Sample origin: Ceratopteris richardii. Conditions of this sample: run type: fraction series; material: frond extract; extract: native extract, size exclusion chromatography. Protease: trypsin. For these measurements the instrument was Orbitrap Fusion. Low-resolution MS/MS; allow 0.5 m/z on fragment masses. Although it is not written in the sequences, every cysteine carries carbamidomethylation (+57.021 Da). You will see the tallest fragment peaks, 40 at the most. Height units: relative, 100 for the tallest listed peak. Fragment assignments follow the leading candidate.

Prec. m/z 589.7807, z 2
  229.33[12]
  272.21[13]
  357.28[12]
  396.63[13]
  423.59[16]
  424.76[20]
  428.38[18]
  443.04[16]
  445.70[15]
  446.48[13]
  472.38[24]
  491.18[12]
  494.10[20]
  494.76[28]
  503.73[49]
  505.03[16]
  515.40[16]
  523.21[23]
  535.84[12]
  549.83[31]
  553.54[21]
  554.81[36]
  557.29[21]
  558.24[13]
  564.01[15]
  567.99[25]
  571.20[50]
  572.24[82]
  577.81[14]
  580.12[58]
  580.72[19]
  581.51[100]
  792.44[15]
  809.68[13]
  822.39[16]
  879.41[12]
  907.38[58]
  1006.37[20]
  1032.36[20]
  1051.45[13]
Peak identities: b_3+ at 272.21, y_7++ at 396.63, y_4+ at 428.38, y_9++ at 503.73, precursor-H2O++ at 580.72, y_7+ at 792.44, y_8+ at 907.38, y_9+ at 1006.37, b_10+ at 1032.36
Proposed peptide: TAVDCM[+15.9949]GPLAK, 0.99
Mods: oxidation on M6 | Theoretical neutral mass: 1177.5471 Da | Intensity explained: 23% | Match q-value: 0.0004 | Neutral mass: 1177.547 Da | Order not fixed by the main ion series: T1-A2, C5-G7, P8-A10